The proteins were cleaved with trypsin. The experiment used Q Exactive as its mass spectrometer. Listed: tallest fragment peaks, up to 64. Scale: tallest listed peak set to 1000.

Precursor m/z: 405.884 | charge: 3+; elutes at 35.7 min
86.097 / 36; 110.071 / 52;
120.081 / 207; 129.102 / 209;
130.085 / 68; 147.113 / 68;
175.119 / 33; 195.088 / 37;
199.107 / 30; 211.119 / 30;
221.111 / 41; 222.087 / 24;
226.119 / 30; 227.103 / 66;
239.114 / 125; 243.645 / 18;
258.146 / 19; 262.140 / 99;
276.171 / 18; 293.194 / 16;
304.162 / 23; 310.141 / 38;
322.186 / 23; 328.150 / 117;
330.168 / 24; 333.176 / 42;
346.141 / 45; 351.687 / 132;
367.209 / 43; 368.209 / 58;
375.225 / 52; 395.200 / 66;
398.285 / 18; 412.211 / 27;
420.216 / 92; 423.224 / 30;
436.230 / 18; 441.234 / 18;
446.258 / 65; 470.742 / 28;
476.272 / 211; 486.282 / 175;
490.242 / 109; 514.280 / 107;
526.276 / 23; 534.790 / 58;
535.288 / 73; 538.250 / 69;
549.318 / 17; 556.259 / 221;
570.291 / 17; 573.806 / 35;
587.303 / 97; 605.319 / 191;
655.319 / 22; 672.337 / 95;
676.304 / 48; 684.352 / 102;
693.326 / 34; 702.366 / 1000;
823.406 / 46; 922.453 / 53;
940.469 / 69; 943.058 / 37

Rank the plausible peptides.
FKTHPETLDK (secure, 99%)

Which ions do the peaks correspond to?
147.113 (y1), 262.140 (y2), 375.225 (y3), 476.272 (y4), 605.319 (y5), 702.366 (y6), 351.687 (y6^2+), 420.216 (y7^2+), 940.469 (y8), 470.742 (y8^2+), 534.790 (y9^2+), 276.171 (b2), 514.280 (b4), 129.102 (y1-H2O), 130.085 (y1-NH3), 587.303 (y5-H2O), 684.352 (y6-H2O), 922.453 (y8-H2O), 526.276 (y9-NH3^2+), 823.406 (b7-H2O), 412.211 (b7-H2O^2+), 486.282 (a4), 199.107 (int PE-CO), 211.119 (int TH-CO), 227.103 (int PE), 239.114 (int TH), 310.141 (int PET-H2O), 328.150 (int PET), 330.168 (int TLD), 367.209 (int KTH), 441.234 (int PETL), 556.259 (int PETLD), 86.097 (immonium L/I), 110.071 (immonium H), 120.081 (immonium F), 535.288 (y9^2+ isotope)

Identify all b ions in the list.
b2 and b4.

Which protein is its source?
Myoglobin (Mb, P04247), residues 34 to 43.

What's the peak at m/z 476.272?
The signal at m/z 476.272 corresponds to y4, namely the last 4 residues (TLDK), charge 1+.

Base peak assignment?
m/z 702.366 is identified as y6, representing the last 6 residues (PETLDK), charge 1+.